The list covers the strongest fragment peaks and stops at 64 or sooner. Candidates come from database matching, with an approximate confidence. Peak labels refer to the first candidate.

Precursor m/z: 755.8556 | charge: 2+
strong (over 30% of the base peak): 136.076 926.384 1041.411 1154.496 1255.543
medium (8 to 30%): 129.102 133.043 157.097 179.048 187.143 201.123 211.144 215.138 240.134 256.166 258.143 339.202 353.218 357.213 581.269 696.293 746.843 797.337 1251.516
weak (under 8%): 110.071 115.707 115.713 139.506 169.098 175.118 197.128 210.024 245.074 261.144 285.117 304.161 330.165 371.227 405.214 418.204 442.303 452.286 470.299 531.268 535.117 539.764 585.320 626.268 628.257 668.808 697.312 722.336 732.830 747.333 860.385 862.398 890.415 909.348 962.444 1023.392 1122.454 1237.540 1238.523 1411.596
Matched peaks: a(2) (129.10), immonium Y (136.08), b(2) (157.10), y(1) (175.12), int TL-CO (187.14), int TL-H2O (197.13), int VT (201.12), int TL (215.14), int GVT-H2O (240.13), int DE (245.07), b(3) (256.17), int GVT (258.14), y(2) (304.16), int TLD (330.17), b(4)-H2O (339.20), b(4) (357.21), int GVTL (371.23), y(3) (418.20), a(5) (442.30), b(5)-H2O (452.29), b(5) (470.30), y(4) (581.27), b(6) (585.32), y(11)-H2O++ (668.81), y(5) (696.29), y(12)-H2O++ (697.31), parent-H2O++ (746.84), y(6) (797.34), y(7) (926.38), y(8)-H2O (1023.39), y(8) (1041.41), y(9) (1154.50), y(10)-H2O (1237.54), y(10)-NH3 (1238.52), y(10) (1255.54)
Top candidate: VGVTLDETDYNER
Estimated confidence: 0.99
Other contenders: none close
Modified residues: none
Theoretical neutral mass: 1509.6947 Da
Share of listed intensity explained: 79%
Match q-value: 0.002
Order not shown by the fragments: V1-G2

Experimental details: Sample conditions: organism: Tityus metuendus; material: crude soluble venom; extract: multi-enzymatic limited digestion (trypsin, Glu-C, chymotrypsin); method: nanoLC-MS/MS, Q Exactive Plus, positive mode, DDA Top12. Fragmentation by HCD.